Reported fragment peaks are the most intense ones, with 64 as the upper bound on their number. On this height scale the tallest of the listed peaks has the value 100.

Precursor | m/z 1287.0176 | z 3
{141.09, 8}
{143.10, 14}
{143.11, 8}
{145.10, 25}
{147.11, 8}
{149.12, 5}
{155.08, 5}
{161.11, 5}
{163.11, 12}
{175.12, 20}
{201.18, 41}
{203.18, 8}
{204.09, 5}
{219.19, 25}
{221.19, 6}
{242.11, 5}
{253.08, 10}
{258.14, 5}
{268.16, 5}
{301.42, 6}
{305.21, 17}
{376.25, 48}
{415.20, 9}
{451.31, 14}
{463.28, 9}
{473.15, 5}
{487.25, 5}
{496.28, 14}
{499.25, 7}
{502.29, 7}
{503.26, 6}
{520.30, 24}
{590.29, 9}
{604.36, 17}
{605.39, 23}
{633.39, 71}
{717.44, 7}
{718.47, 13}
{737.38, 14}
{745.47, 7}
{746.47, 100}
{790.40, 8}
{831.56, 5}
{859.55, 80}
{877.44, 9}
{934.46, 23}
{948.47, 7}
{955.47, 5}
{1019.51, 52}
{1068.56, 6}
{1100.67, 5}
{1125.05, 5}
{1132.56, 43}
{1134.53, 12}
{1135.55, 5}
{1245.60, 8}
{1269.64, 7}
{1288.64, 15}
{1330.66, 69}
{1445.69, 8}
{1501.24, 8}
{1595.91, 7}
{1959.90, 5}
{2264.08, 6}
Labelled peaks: 175.12 is y1, 503.26 is y4, 590.29 is y5, 790.40 is y7, 877.44 is y8, 948.47 is y9, 1019.51 is y10, 1134.53 is y11, 1330.66 is y13, 1445.69 is y14, 2264.08 is y18, 1132.56 is y18++, 376.25 is b1, 463.28 is b2, 520.30 is b3, 633.39 is b4, 746.47 is b5, 859.55 is b6, 1100.67 is b9, 1595.91 is b14, 415.20 is y3-NH3, 502.29 is b3-H2O, 605.39 is a4, 831.56 is a6, 155.08 is int(PG), 242.11 is int(PGS), 258.14 is int(SGL), 268.16 is int(LPG), 496.28 is int(PGLLD), 934.46 is int(PC(cam)EK(itraq8)D)
Hits:
1. (itraq8)-ASGLLLPGSPGLLDPC(cam)EK(itraq8)DPVDAASSLSAQER [0.99]
Modifications: an iTRAQ 8-plex tag on the N-terminus, carbamidomethylation on C16 and an iTRAQ 8-plex tag on K18
Calculated monoisotopic mass: 3858.0294 Da
Intensity explained: 66%
Bonds covered: 18 of 31
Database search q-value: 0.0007
Source protein: Zinc finger RNA-binding protein (C7M84_023410, A0A3R7Q1B7)
Protein positions: 262-293
Observed mass: 3858.031 Da

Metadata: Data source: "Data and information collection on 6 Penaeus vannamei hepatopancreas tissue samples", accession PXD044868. Taxon: Penaeus vannamei. Proteolysis was carried out with trypsin. MS used: Q Exactive HF.